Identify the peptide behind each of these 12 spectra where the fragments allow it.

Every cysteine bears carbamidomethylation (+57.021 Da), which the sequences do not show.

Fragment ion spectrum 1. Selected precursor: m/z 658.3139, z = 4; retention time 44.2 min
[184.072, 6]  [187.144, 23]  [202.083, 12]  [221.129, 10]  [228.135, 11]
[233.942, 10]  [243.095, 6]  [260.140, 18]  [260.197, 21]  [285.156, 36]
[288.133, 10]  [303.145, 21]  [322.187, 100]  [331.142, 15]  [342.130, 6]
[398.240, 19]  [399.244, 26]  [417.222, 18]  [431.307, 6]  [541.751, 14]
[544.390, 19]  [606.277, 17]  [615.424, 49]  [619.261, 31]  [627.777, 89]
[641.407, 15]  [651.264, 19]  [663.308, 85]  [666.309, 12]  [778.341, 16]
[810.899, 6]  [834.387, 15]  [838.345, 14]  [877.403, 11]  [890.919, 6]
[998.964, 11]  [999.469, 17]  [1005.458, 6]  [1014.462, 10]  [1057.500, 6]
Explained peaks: y2 (322.187), y5 (663.308), y6 (778.341), y7 (877.403), y8 (1014.462), y13++ (834.387), y14++ (890.919), y16++ (998.964), y16+++ (666.309), b3-H2O (288.133), int. DPE (342.130), y16++ 13C (999.469)
Sequences that fit:
- GTFSQLSELHCDKLHVDPEN(+0.98)FR	fairly high, 90%
Calculated monoisotopic mass: 2629.2231 Da | Protein: Hemoglobin subunit delta (HBD, P02042)

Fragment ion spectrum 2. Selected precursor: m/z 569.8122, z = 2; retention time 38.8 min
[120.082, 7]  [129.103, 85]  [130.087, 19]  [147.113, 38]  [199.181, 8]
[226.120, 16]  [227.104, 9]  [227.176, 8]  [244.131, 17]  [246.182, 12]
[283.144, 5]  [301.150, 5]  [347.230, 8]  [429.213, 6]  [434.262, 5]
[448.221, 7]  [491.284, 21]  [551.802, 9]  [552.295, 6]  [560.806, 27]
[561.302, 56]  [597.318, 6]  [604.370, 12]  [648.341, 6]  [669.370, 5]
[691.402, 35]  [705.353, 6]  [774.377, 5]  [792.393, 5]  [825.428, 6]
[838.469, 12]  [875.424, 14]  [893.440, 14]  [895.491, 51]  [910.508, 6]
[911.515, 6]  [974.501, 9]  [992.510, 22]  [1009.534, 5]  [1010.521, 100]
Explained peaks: y1 (147.113), y2 (246.182), y3 (347.230), y4 (434.262), y5 (491.284), y6 (604.370), y7 (691.402), y8 (838.469), y9 (895.491), y10 (1010.521), b2 (244.131), b3 (301.150), b4 (448.221), b6 (648.341), b7 (705.353), b8 (792.393), b9 (893.440), b10 (992.510), y1-H2O (129.103), y1-NH3 (130.087), b2-H2O (226.120), b2-NH3 (227.104), b3-H2O (283.144), b8-H2O (774.377), b9-H2O (875.424), b10-H2O (974.501), parent-H2O++ (560.806), parent-NH3++ (561.302), imm F (120.082)
Sequences that fit:
- KN(+0.98)GFSLGSTVK	high, 99%
Calculated monoisotopic mass: 1137.6030 Da | Protein: Guanylate-binding protein 2 (GBP2, P32456)

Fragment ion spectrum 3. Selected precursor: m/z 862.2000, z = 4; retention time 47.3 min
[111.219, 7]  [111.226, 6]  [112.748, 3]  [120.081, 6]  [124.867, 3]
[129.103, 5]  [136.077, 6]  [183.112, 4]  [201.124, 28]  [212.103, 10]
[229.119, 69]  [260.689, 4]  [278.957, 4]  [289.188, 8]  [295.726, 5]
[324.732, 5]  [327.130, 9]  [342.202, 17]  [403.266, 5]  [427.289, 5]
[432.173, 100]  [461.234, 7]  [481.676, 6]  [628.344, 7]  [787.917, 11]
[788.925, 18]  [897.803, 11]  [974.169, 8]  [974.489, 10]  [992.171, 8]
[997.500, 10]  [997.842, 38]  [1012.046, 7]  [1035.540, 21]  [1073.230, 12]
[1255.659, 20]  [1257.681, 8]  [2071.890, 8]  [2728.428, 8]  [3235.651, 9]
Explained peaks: y3 (289.188), y5 (461.234), y12 (1255.659), y12++ (628.344), y15++ (787.917), y27+++ (974.169), y28+++ (997.842), y29+++ (1035.540), y30+++ (1073.230), b2 (229.119), b3 (342.202), y1-H2O (129.103), a2 (201.124), imm F (120.081), imm Y (136.077)
Sequences that fit:
- VEIIAN(+0.98)DQGNRITPSYVAFTPEGERLIGDAAK	very low, 30%
- VEIIANDQGN(+0.98)RITPSYVAFTPEGERLIGDAAK	very low, 30%
- VEIIANDQ(+0.98)GNRITPSYVAFTPEGERLIGDAAK	very low, 20%
- VEIIANDQGNRITPSYVAFTPEGERLIGDAAK via the M+1 peak	very low, 10%
Protein: Endoplasmic reticulum chaperone BiP (HSPA5, P11021)

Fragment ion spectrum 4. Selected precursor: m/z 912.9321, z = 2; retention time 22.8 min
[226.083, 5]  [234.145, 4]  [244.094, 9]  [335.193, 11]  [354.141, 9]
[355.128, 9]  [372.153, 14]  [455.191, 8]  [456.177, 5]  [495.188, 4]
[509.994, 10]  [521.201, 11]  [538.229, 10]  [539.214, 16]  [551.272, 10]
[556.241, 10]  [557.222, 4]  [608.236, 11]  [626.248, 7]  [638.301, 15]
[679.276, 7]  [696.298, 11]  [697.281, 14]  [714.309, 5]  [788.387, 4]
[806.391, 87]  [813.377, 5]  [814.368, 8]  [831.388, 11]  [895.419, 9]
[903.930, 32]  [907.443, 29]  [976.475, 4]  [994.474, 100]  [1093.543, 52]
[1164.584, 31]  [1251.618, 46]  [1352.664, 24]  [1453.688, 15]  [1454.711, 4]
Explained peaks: y2 (234.145), y3 (335.193), y5 (551.272), y6 (638.301), y8 (806.391), y9 (907.443), y10 (994.474), y11 (1093.543), y12 (1164.584), y13 (1251.618), y14 (1352.664), y15 (1453.688), b2 (244.094), b3 (372.153), b8 (831.388), y8-H2O (788.387), y10-H2O (976.475), b2-H2O (226.083), b3-H2O (354.141), b3-NH3 (355.128), b4-H2O (455.191), b4-NH3 (456.177), b5-H2O (556.241), b5-NH3 (557.222), b7-H2O (714.309), b8-H2O (813.377), b8-NH3 (814.368), parent-H2O++ (903.930)
Sequences that fit:
- QN(+0.98)QTTSAVSTPASSETSK	medium, 75%
- Q(+0.98)NQTTSAVSTPASSETSK	very low, 25%
These differ only in where the modification sits.
Protein: E3 SUMO-protein ligase RanBP2 (RANBP2, P49792)

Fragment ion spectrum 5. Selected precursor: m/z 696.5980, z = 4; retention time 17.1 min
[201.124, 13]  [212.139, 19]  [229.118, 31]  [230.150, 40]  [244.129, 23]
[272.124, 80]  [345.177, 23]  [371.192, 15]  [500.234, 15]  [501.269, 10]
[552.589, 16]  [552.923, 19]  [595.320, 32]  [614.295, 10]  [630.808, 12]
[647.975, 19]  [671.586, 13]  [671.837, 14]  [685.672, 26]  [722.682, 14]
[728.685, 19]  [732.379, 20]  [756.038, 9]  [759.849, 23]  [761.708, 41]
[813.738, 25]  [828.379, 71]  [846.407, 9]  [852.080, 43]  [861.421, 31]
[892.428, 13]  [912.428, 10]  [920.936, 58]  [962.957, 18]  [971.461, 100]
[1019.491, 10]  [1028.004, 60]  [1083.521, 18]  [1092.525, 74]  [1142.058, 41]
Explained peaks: y5 (595.320), y6 (732.379), y7 (861.421), y10++ (630.808), y12++ (759.849), y13++ (828.379), y13+++ (552.589), y14++ (892.428), y15++ (920.936), y15+++ (614.295), y16++ (971.461), y16+++ (647.975), y17++ (1028.004), y17+++ (685.672), y18++ (1092.525), y18+++ (728.685), y19++ (1142.058), y19+++ (761.708), y21+++ (813.738), y22+++ (852.080), b2 (230.150), b3 (345.177), b5 (501.269), y15-NH3++ (912.428), y16-NH3++ (962.957), y17-NH3++ (1019.491), y18-H2O++ (1083.521), b2-H2O (212.139), int. IS (201.124), int. VE (229.118), int. KD (244.129), int. DGV (272.124), int. DGVV (371.192), y13+++ 13C (552.923)
Sequences that fit:
- TKDGVVEITGKHEERQDEHGYISR	high, 99%
Calculated monoisotopic mass: 2782.3634 Da | Protein: Heat shock protein beta-1 (HSPB1, P04792)

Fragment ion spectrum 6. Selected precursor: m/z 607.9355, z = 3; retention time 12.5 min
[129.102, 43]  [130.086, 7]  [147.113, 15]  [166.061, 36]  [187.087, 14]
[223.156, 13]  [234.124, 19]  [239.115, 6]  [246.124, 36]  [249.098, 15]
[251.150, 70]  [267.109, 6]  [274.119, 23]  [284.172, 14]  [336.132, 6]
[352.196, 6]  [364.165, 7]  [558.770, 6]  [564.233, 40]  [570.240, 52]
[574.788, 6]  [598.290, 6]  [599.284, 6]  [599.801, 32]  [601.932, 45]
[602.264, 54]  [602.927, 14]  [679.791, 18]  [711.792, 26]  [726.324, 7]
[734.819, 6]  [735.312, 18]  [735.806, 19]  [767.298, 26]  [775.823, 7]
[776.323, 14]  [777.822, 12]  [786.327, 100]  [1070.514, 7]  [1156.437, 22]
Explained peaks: y1 (147.113), y3 (364.165), y9 (1156.437), y12++ (735.806), y13++ (786.327), y14+++ (570.240), b2 (251.150), b3 (352.196), y1-H2O (129.102), y1-NH3 (130.086), a2 (223.156), parent-H2O+++ (601.932), parent-NH3+++ (602.264), int. HT (239.115)
Sequences that fit:
- IHTGEKPYQCN(+0.98)ECGK	very low, 25%
- IHTGEKPYECDQCGK	very low, 15%
- LHTGEKPYQCN(+0.98)ECGK	very low, 5%

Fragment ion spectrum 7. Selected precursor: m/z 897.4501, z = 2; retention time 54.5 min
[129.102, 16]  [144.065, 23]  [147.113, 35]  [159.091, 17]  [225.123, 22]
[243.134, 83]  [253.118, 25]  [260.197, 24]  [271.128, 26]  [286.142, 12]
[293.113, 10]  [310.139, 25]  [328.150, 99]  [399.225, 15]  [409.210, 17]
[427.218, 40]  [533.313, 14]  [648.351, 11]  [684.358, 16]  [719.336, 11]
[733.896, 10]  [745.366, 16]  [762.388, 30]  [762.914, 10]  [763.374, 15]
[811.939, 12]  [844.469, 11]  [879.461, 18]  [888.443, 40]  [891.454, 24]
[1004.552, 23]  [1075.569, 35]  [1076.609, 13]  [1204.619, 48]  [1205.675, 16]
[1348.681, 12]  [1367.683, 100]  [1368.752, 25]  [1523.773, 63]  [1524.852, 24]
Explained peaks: y1 (147.113), y2 (260.197), y4 (533.313), y6 (763.374), y7 (891.454), y8 (1004.552), y9 (1075.569), y10 (1204.619), y11 (1367.683), y11++ (684.358), y13 (1523.773), y13++ (762.388), y14++ (811.939), b2 (271.128), b3 (328.150), b4 (427.218), b6 (719.336), y1-H2O (129.102), b2-H2O (253.118), b3-H2O (310.139), b4-H2O (409.210), a1 (144.065), a2 (243.134), a4 (399.225), parent-H2O++ (888.443), int. YE (293.113), imm W (159.091)
Sequences that fit:
- (+42.01)-EVGVYEALKDDSWLK	high, 99%
Calculated monoisotopic mass: 1792.8883 Da | Protein: Malate dehydrogenase, cytoplasmic (MDH1, P40925)

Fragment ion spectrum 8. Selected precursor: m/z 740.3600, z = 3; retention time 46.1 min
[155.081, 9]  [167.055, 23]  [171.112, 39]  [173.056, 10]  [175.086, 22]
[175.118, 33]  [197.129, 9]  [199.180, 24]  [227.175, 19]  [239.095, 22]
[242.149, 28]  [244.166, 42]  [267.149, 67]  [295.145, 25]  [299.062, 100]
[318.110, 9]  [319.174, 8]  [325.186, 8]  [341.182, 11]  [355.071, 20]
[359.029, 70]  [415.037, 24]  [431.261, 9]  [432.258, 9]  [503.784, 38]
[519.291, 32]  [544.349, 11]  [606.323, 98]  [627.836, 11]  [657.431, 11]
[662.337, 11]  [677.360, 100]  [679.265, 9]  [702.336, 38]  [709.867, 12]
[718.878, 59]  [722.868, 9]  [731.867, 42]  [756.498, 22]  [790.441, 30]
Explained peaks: y1 (175.118), y3 (319.174), y4 (432.258), y5 (519.291), y6 (606.323), y7 (677.360), y8 (790.441), b1 (173.056)
Sequences that fit:
- (+43.01)-Q(+0.98)ADLEKEELAEELASSLSGR	fairly high, 90%
Calculated monoisotopic mass: 2218.0601 Da | Protein: Myosin-11 (MYH11, P35749)

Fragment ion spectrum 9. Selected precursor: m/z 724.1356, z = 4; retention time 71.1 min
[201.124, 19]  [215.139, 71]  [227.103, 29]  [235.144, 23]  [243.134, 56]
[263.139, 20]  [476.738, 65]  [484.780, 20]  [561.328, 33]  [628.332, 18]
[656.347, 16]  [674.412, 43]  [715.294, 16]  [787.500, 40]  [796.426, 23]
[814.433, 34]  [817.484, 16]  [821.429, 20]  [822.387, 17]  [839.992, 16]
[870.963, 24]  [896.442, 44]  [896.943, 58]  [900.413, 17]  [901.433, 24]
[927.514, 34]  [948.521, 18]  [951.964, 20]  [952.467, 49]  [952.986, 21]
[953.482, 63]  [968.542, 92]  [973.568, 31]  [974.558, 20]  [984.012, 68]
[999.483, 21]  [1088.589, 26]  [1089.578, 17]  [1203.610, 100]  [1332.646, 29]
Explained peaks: y9 (968.542), y9++ (484.780), y15++ (821.429), y16++ (870.963), y18++ (984.012), y18+++ (656.347), b6 (628.332), b8 (814.433), b9 (927.514), b8-H2O (796.426)
Sequences that fit:
- LKGDVDVSLPEVEGEMKVPDVDIKGPK	low, 60%

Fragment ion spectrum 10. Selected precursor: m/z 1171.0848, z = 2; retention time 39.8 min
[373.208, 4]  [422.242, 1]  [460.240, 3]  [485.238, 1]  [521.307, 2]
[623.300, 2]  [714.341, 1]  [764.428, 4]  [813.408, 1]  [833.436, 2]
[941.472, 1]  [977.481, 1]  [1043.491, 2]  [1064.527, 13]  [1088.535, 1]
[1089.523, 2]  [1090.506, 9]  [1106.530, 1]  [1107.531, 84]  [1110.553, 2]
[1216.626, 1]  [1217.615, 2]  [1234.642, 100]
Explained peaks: y3 (422.242), y4 (521.307), y7 (764.428), y10 (1064.527), y12 (1234.642), b9 (1107.531), y12-H2O (1216.626), y12-NH3 (1217.615), b9-H2O (1089.523), b9-NH3 (1090.506)
Sequences that fit:
- (+42.01)-TENDHINLKVAGQDGSVVQFK	fairly high, 90%
Calculated monoisotopic mass: 2340.1710 Da | Protein: Small ubiquitin-related modifier 3 (SUMO3, P55854)

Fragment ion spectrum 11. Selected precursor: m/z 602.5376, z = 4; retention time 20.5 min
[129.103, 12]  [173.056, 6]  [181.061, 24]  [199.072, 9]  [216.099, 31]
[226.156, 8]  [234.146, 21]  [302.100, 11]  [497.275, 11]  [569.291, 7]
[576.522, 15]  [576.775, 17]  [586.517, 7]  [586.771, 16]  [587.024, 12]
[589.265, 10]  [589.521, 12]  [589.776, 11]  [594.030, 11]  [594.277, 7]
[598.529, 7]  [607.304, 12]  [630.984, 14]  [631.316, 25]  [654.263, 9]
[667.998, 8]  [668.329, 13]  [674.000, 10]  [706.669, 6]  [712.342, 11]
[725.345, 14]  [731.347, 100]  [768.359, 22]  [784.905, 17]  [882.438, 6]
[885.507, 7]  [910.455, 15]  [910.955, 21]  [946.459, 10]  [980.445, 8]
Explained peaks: y2 (234.146), y8 (885.507), y14++ (784.905), y15+++ (569.291), y17++ (910.455), y17+++ (607.304), y18+++ (630.984), y19+++ (674.000), y20+++ (712.342), y21+++ (731.347), b2 (216.099), y1-H2O (129.103), b2-NH3 (199.072), int. GD (173.056), int. PK (226.156), int. GDE (302.100), y18+++ 13C (631.316), y17++ 13C (910.955)
Sequences that fit:
- SQGDEAGGHGEDRPEPLSPKESK	fairly high, 90%
Calculated monoisotopic mass: 2406.1048 Da | Protein: Opioid growth factor receptor (OGFR, Q9NZT2)

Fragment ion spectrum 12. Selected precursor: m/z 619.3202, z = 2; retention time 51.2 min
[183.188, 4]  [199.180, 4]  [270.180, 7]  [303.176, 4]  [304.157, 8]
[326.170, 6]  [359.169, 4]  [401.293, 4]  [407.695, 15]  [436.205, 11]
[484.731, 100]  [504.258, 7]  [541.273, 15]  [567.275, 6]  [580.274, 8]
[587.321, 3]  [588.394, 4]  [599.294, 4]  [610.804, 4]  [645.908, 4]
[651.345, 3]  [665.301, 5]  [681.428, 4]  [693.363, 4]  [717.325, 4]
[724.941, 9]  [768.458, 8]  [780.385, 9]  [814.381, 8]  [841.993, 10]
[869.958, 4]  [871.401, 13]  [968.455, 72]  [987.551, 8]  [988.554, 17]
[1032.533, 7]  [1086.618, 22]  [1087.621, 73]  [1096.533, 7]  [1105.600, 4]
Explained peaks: y2 (304.157), y4 (580.274), y5 (717.325), y5++ (359.169), y6 (814.381), y6++ (407.695), y7 (871.401), y7++ (436.205), y8 (968.455), y8++ (484.731), y9++ (541.273), b2 (270.180), parent-NH3++ (610.804), int. PGPHFE (665.301)
Sequences that fit:
- (+43.01)-ILPGPHFEER	high, 99%
Calculated monoisotopic mass: 1236.6251 Da | Protein: Vacuolar protein sorting-associated protein 33A (VPS33A, Q96AX1)

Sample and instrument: This one is from Homo sapiens. Protease for the digest: trypsin. MS2 fragmentation method: HCD.